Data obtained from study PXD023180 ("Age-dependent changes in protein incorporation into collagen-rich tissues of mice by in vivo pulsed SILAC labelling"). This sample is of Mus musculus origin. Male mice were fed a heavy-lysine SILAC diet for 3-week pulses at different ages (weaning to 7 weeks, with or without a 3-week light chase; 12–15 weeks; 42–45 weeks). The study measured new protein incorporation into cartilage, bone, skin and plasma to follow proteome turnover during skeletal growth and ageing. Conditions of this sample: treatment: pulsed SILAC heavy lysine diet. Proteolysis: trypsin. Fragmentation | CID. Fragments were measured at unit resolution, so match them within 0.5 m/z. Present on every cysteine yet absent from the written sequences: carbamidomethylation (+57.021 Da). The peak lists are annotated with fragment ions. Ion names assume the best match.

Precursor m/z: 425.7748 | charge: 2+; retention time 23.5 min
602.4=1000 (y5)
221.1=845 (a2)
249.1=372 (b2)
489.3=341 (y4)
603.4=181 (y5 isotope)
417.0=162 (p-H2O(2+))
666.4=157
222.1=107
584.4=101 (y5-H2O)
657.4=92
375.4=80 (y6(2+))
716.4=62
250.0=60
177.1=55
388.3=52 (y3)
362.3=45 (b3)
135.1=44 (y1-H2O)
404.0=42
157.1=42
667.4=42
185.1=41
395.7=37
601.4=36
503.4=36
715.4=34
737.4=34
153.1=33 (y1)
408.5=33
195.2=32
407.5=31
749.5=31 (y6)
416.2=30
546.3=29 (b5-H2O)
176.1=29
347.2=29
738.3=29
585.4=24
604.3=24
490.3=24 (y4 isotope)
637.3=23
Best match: TFLTTK(+6.02)K(+6.02)
Confidence: 0.99
Mass error: -1.4 ppm | Matched intensity: 74% | Species: Mus musculus | Precursor neutral mass: 849.535 Da